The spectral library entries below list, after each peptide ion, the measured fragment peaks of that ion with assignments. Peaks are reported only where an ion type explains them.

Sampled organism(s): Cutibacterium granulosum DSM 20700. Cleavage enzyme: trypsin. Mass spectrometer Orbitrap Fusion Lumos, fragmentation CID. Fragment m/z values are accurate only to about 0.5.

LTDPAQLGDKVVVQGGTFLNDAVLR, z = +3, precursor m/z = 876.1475
288.2 0.24 "y2+"
626.3 0.29 "b6+"
669.1 0.49 "b13++"
687.4 0.81 "y6+"
711.5 0.30 "a7+"
739.6 0.60 "b7+"
740.7 0.25 "b7+ M+1"
761.5 0.40 "b15++"
800.5 0.94 "y7+"
801.5 0.39 "y7+ M+1"
858.7 0.66 "y16++"
944.4 0.38 "y18++"
947.6 0.71 "y8+"
961.8 0.21 "b19-H2O++"
1048.8 1.00 "y9+"
1105.6 0.52 "y10+"
1120.9 0.31 "b22++"
1162.8 0.78 "y11+"
1163.8 0.43 "y11+ M+1"
1237.8 0.21 "b12+"
1336.9 0.35 "b13+"
1389.9 0.25 "y13+"
Confidence: firm, 99%

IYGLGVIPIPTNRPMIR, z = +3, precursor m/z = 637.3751
249.2 0.21 "a2+"
277.1 0.21 "b2+"
334.2 0.32 "b3+"
419.3 0.31 "y3+"
420.2 0.10 "y3+ M+1"
447.3 0.22 "b4+"
448.1 0.04 "b4+ M+1"
476.3 0.08 "a5+"
493.0 0.02 "y8++"
504.2 0.09 "b5+"
505.3 0.02 "b5+ M+1"
575.4 0.10 "a6+"
585.4 0.02 "b6-H2O+"
598.1 0.44 "y10++"
603.4 0.40 "b6+"
604.4 0.12 "b6+ M+1"
654.6 0.41 "y11++"
704.2 0.17 "y12++"
716.5 0.29 "b7+"
717.4 0.11 "b7+ M+1"
732.7 1.00 "y13++"
789.0 0.04 "y14++"
817.7 0.83 "y15++"
899.3 0.08 "y16++"
Confidence: firm, 99%